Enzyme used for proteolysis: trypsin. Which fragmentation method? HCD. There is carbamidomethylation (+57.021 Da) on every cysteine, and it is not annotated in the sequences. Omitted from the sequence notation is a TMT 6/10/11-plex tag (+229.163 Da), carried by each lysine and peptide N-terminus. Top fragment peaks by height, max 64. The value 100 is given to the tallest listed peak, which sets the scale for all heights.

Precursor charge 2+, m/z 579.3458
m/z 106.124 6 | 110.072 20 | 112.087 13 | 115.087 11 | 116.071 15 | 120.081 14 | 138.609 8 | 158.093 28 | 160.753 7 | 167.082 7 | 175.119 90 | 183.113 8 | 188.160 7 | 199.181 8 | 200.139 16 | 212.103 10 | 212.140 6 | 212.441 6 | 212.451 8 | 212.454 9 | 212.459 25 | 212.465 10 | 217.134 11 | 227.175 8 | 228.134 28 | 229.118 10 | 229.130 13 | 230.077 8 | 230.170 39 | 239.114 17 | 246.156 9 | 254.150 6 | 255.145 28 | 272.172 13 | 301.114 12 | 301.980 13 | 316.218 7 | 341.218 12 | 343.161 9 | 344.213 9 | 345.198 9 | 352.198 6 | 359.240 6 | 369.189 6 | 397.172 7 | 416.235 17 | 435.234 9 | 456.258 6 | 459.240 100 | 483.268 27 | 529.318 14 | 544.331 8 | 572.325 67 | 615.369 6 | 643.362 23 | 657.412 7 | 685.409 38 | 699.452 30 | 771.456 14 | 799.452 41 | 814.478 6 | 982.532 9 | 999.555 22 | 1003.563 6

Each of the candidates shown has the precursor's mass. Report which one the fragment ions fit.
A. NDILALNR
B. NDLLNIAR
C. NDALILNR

B; NDLLNIAR.

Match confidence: secure
Annotated peaks: b2 (459.240) | y1 (175.119) | b3 (572.325) | b5 (799.452) | tag ion (230.170) | b4 (685.409) | y6 (699.452) | int. LN (228.134) | y1-NH3 (158.093) | int. LN-CO (200.139) | a5 (771.456) | R-NH3 immonium (112.087) | y2-NH3 (229.130) | int. LLN (341.218) | int. DL (229.118) | b1 (344.213) | y2 (246.156) | int. LL-CO (199.181) | int. LL (227.175) | a3 (544.331) | a1 (316.218) | a4 (657.412) | y3 (359.240) | y7 (814.478) | y4-NH3 (456.258)